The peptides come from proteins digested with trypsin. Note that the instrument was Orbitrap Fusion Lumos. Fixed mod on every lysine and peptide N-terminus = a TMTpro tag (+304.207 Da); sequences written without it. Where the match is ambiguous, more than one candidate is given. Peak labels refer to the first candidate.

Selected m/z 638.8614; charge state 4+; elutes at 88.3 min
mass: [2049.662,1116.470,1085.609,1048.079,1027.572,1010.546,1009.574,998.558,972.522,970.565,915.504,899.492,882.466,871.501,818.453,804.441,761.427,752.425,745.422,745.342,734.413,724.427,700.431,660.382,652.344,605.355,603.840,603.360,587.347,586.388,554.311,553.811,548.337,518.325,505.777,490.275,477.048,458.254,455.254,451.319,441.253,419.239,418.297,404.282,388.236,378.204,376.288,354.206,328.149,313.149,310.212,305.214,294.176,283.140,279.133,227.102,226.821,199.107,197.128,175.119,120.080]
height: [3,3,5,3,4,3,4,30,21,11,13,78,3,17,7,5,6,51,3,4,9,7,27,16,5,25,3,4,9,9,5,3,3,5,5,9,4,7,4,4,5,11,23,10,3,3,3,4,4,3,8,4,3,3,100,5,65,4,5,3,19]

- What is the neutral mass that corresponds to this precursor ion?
  Take the m/z, subtract 1.00728, multiply what remains by 4, and you get 2551.416 Da.

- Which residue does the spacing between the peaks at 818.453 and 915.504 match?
  They sit 97.051 apart, and that matches proline (P) (residue mass 97.053).

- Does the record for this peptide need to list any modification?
  Modifications to report: none.

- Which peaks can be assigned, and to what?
  175.12 = y1; 419.24 = y3; 490.28 = y4; 603.36 = y5; 660.38 = y6; 761.43 = y7; 818.45 = y8; 915.50 = y9; 458.25 = y9 2+; 972.52 = y10; 1085.61 = y11; 418.30 = b1; 586.39 = b3; 700.43 = b4; 1027.57 = b7; 1010.55 = b7-NH3; 283.14 = internal PAN; 310.21 = internal PVI; 313.15 = internal GPGT; 328.15 = internal PET; 441.25 = internal PVIM; 120.08 = Imm-F; 305.21 = tag ion

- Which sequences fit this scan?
  LPANPETPVIMIGPGTGIAPFR - 99%